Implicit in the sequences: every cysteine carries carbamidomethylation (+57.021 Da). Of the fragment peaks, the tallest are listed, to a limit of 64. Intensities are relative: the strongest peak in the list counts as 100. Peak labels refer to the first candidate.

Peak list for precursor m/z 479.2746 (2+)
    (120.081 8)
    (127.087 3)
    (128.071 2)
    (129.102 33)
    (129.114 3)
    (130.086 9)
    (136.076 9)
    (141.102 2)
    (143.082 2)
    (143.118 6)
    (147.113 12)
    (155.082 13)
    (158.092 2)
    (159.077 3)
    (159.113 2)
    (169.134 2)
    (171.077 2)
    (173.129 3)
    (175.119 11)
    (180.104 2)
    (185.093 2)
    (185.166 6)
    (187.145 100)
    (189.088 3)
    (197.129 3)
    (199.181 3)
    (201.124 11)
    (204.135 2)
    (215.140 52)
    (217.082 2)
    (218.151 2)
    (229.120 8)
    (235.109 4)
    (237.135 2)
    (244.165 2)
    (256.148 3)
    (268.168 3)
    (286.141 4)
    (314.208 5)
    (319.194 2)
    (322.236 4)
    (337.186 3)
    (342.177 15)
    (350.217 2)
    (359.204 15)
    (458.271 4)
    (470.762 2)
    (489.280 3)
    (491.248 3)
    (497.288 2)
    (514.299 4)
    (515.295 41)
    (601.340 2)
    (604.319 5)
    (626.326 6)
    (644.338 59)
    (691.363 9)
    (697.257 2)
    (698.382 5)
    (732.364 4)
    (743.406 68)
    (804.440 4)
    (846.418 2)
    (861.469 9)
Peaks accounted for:
ion	m/z
y1	175.119
y3	359.204
y4	458.271
y5	515.295
y6	644.338
y7	743.406
b2	215.140
b3	314.208
y1-NH3	158.092
y3-NH3	342.177
y5-H2O	497.288
y6-H2O	626.326
b2-H2O	197.129
a2	187.145
parent-NH3++	470.762
internal-PS	185.093
internal-VE-CO	201.124
internal-VE	229.120
internal-VEG	286.141
immonium R	129.114
Rank 1: TLVEGVPSR
Chance of being right: 99%
Not ruled out: none close
Molecular formula: C41H72N12O14 | Theoretical neutral mass: 956.5291 Da | Explained intensity: 67% | Backbone bonds with an ion: 6 of 8 | Stretches of unproven order: T1-L2, P7-S8

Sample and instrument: Sample species: Homo sapiens. Experimental condition: strain: HEK293T; material: cell lysate; genotype: overexpression of Flag-GPX4; extract: anti-Flag immunoprecipitation. Digestion of the proteins employed trypsin. Fragmentation was carried out by HCD, with LTQ Orbitrap as the instrument.